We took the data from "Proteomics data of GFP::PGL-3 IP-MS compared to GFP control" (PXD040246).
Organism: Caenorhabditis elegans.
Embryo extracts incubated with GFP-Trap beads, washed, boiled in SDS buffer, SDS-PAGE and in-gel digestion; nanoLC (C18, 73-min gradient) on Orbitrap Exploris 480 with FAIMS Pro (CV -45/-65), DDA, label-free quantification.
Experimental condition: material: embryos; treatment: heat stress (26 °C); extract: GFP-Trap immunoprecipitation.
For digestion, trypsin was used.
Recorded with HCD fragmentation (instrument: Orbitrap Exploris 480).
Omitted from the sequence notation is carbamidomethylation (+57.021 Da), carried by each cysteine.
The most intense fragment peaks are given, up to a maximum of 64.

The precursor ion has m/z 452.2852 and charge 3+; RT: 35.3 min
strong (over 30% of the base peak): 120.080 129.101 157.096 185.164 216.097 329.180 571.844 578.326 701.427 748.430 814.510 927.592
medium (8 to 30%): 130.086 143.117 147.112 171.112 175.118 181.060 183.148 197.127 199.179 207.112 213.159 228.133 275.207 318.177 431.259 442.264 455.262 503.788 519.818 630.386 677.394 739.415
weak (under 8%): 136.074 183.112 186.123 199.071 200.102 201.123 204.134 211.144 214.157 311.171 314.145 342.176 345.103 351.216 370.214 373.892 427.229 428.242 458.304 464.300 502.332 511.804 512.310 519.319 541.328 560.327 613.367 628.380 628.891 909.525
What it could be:
- VISQLIAQNLKK, 0.99
Mods: none
Molecular formula: C61H111N17O17
Mass error: -0.5 ppm
Cleavages seen: 9 of 11
Protein: Methionine--tRNA ligase, cytoplasmic (mars-1, Q20970)
Position in protein: 639-650
Precursor neutral mass: 1353.834 Da
Ion assignments:
- 129.101: y1-H2O
- 130.086: y1-NH3
- 147.112: y1
- 185.164: a2
- 213.159: b2
- 275.207: y2
- 311.171: ISQ-H2O internal
- 314.145: AQN internal
- 329.180: ISQ internal
- 351.216: y6++
- 427.229: IAQN internal
- 442.264: ISQL internal
- 464.300: y8++
- 502.332: y4
- 519.818: y9-NH3++
- 541.328: b5
- 571.844: y10++
- 613.367: y5-NH3
- 628.380: y11++
- 630.386: y5
- 701.427: y6
- 814.510: y7
- 927.592: y8